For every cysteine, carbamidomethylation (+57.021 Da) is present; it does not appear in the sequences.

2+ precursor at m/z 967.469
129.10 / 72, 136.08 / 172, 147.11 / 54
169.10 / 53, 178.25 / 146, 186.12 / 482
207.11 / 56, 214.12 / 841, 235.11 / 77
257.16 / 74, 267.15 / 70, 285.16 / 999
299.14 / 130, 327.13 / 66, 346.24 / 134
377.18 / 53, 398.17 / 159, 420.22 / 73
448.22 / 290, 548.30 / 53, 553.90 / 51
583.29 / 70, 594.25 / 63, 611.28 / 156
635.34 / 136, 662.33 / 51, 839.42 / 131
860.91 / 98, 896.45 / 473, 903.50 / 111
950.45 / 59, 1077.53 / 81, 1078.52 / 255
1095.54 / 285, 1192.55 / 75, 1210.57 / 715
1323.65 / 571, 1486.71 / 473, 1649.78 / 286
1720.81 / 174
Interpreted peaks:
y1-H2O: 129.10
imm. Y: 136.08
y1: 147.11
a2: 186.12
internal AY-CO: 207.11
b2: 214.12
internal AY: 235.11
a3: 257.16
b3-H2O: 267.15
b3: 285.16
internal YY-CO: 299.14
internal YY: 327.13
y3: 346.24
internal AYY: 398.17
a4: 420.22
b4: 448.22
y5: 548.30
a5: 583.29
b5-NH3: 594.25
b5: 611.28
y6: 635.34
y13 2+: 662.33
y8: 839.42
y16 2+: 860.91
y9: 896.45
y11-H2O: 1077.53
y11-NH3: 1078.52
y11: 1095.54
y12-H2O: 1192.55
y12: 1210.57
y13: 1323.65
y14: 1486.71
y15: 1649.78
y16: 1720.81
Peptide matches: {"NVAYYIDQAGGFSSDAKK": "high, 99%"}
PTMs: none
Formula: C86H128N22O29
Bonds covered: 12 of 17
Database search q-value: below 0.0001
Stretches of unproven order: N1-V2, Q8-A9, G11-F12, S14-D15, A16-K17

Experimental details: Source organism: Prevotella intermedia ATCC 25611 = DSM 20706. Sample conditions: strain: ATCC 25611. The proteins underwent trypsin digestion. Spectrometer: Orbitrap Fusion Lumos.